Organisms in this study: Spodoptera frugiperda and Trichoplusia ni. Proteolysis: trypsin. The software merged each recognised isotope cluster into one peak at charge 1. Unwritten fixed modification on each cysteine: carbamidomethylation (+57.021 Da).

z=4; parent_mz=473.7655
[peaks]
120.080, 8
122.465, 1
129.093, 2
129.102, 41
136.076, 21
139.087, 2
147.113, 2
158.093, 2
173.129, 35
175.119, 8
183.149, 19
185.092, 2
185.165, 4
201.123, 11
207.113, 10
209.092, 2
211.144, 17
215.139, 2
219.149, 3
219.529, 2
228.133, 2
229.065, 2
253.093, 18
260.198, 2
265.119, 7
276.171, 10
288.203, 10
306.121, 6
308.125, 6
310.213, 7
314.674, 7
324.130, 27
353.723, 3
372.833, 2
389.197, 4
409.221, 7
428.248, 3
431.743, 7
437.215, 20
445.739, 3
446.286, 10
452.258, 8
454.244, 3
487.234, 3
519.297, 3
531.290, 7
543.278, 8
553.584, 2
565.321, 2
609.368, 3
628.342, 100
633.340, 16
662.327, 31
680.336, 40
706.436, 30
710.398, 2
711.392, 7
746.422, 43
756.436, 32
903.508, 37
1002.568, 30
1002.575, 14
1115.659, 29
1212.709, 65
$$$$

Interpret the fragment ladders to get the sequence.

The precursor has m/z 473.7655 and charge 4+, which gives a neutral mass of 1891.033 Da.

We read the y series from the C-terminus, starting from water plus a proton (19.018):
y1 175.119: +156.101 = R
y2 288.203: +113.084 = L/I
y4 531.290: +243.087 = tentatively D + Q, or E + N, or G + W, order unknown
y5 628.342: +97.052 = P
y6 756.436: +128.094 = K
y7 903.508: +147.072 = F
y8 1002.575: +99.067 = V
y9 1115.659: +113.084 = L/I
y10 1212.709: +97.050 = P
End of the y ladder to MH+: 679.33 = an unassigned stretch

In the b series, reading runs from the N-terminus and begins at a proton (1.007):
b2 253.093: +252.086 = tentatively D + H, order unknown
b3 324.130: +71.037 = A
b4 437.215: +113.085 = L/I
b6 680.336: +243.121 = tentatively D + K, or R + S, order unknown

From these steps alone: [252.086 Da]AL[243.121 Da]PLVFKP[243.087 Da]LR. I and L are not distinguished.

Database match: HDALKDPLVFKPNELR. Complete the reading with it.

- HD: calculated 252.086, observed 252.086
- KD: calculated 243.122, observed 243.121
- NE: calculated 243.086, observed 243.087
The peptide's calculated mass is 1891.032 Da.

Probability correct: 99%
Peaks accounted for: 175.119 -> y1+, 288.203 -> y2+, 531.290 -> y4+, 628.342 -> y5+, 314.674 -> y5++, 756.436 -> y6+, 903.508 -> y7+, 452.258 -> y7++, 1002.575 -> y8+, 1115.659 -> y9+, 1212.709 -> y10+, 253.093 -> b2+, 324.130 -> b3+, 437.215 -> b4+, 680.336 -> b6+, 389.197 -> b7++, 445.739 -> b8++, 158.093 -> y1-NH3+, 306.121 -> b3-H2O+, 662.327 -> b6-H2O+, 409.221 -> a4+, 183.149 -> int(PL-CO), 211.144 -> int(PL), 276.171 -> int(FK), 310.213 -> int(PLV), 428.248 -> int(DALK), 120.080 -> immonium F